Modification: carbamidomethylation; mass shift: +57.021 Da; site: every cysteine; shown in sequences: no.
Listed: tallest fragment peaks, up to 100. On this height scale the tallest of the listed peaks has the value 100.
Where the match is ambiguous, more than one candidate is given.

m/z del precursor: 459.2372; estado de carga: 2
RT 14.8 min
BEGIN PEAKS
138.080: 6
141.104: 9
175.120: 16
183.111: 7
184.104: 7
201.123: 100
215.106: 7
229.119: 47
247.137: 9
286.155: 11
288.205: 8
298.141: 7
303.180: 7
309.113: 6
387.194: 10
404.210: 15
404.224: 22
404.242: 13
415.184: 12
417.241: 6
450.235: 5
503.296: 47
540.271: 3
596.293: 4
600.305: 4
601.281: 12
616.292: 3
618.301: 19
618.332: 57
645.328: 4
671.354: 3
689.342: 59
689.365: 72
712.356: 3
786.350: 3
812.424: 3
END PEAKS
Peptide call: DLADVTQR, 0.99
PTMs: none | Chemical formula: C37H64N12O15 | Share of listed intensity explained: 65%
Marked peaks:
* 175.120 = y1
* 201.123 = a2
* 229.119 = b2
* 286.155 = y2-NH3
* 303.180 = y2
* 404.224 = y3
* 415.184 = b4
* 450.235 = precursor-H2O²⁺
* 503.296 = y4
* 600.305 = y5-H2O
* 618.332 = y5
* 671.354 = y6-H2O
* 689.365 = y6

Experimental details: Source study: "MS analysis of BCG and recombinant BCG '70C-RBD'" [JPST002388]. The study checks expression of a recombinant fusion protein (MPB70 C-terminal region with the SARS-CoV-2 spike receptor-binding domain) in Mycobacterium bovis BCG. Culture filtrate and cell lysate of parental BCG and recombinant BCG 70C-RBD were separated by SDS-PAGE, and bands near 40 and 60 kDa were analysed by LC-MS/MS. Sample details: organism: Mycobacterium bovis BCG; medium: Sauton medium; extract: SDS-PAGE gel band, in-gel trypsin digest. The digesting enzyme was trypsin. The data come from TripleTOF 5600.